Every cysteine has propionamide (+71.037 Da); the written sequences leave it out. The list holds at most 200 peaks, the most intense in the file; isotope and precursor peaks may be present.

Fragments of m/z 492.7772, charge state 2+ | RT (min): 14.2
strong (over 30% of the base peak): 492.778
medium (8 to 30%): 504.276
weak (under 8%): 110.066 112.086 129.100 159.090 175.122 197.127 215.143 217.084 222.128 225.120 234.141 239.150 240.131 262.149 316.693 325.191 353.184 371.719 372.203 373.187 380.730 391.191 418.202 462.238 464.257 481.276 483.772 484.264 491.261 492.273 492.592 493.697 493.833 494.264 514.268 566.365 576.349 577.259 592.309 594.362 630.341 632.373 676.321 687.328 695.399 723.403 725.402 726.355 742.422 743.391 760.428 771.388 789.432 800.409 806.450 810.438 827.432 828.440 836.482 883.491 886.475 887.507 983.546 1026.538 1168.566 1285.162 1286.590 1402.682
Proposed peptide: (pyro)-QLQKLESR (prob. 0.99)
Modifications: cyclisation to pyroglutamate on the N-terminus
Molecular formula: C42H73N13O14
Intensity explained: 88%
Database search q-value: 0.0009
Measured neutral mass: 983.540 Da
Residues whose order the peaks leave open: Q1-L2
Peak identities:
- y1, 175.122
- y2, 262.149
- y3, 391.191
- y4, 504.276
- y5, 632.373
- y5(2+), 316.693
- y6, 760.428
- b2, 225.120
- b3, 353.184
- b4, 481.276
- b5, 594.362
- b6, 723.403
- b7, 810.438
- y3-18, 373.187
- y6-18, 742.422
- y6-17, 743.391
- y6-18(2+), 371.719
- y6-17(2+), 372.203
- b4-17, 464.257
- b5-18, 576.349
- a2, 197.127
- a3, 325.191
- a5, 566.365
- precursor-18(2+), 483.772
- precursor-17(2+), 484.264
- precursor(2+), 492.778
- internal ES, 217.084
- immonium R-17, 112.086
Further peaks fit a co-eluting peptide: KTAEQELVDASER (3+), giving y5 577.259, y6 676.321, b6 687.328, b7 800.409

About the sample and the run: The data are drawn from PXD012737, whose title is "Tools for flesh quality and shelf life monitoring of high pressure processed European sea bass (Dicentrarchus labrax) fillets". The sample comes from Dicentrarchus labrax. Recorded for this sample: run type: pooled QC. Peptides were generated by digestion with trypsin. The mass spectrometer was TripleTOF 5600.